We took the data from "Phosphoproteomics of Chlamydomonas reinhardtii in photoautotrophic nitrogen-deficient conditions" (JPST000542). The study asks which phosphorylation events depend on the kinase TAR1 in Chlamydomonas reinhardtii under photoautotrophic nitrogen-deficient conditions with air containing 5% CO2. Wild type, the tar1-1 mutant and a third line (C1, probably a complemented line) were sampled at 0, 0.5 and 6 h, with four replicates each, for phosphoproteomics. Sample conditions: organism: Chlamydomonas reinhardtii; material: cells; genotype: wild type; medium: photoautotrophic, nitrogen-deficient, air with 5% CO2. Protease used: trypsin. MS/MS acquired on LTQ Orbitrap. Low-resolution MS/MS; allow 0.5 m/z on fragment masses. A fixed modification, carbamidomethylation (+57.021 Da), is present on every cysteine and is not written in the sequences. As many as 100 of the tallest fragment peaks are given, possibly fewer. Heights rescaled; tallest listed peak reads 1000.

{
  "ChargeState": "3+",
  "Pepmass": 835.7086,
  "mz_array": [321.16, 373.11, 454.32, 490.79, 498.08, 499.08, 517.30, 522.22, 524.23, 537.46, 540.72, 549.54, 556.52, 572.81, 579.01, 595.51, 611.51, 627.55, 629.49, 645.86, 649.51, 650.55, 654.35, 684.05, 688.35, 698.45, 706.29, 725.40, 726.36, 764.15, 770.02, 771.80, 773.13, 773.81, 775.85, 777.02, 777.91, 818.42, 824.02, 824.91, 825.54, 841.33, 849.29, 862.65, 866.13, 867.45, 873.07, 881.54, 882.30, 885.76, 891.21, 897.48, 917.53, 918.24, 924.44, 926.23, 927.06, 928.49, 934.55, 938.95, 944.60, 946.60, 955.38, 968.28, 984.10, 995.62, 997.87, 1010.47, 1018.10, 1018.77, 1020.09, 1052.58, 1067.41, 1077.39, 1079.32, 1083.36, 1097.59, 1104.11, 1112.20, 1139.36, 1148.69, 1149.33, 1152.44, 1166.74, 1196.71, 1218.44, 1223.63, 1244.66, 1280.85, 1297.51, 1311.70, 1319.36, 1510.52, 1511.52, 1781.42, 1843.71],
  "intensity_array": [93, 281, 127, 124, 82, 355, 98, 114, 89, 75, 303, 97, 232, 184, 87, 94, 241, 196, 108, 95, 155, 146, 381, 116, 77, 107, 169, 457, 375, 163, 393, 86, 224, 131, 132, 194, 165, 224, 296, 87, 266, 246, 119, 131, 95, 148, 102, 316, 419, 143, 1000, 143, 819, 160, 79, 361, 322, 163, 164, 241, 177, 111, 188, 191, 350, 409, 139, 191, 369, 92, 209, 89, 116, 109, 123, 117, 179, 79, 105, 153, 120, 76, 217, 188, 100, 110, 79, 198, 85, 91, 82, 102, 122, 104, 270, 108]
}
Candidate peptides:
1. GNAGGGGTGPGTGPGSGATVGGGVAGGS(ph)PTR: fairly confident
PTMs: phosphorylation on S28
Precursor mass error: -0.1 ppm
Matched intensity: 39%
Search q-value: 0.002
Order not shown by the fragments: G1-G9, P10-V20, G23-V24, G27-S28, P29-R31
Assignments:
y3 373.11
b7-NH3 454.32
y4-H2O 522.22
y13-H3PO4++ 549.54
b17-H2O++ or b9-H2O 611.51
y7-H3PO4 627.55
b9 629.49
y6 654.35
y16++ or b19++ 706.29
y7 725.40
b23++ or y21-H3PO4++ 841.33
b12-NH3 867.45
y9 881.54
b24++ 891.21
y11-H3PO4 897.48
b25-H2O++ 917.53
b13-NH3 924.44
b25++ 926.23
y22++ 938.95
b26++ 955.38
y11 995.62
y25-H3PO4++ 997.87
y24++ or b28-H3PO4++ 1018.10
b28++ 1067.41
y28-H3PO4++ 1083.36
y13-H3PO4 1097.59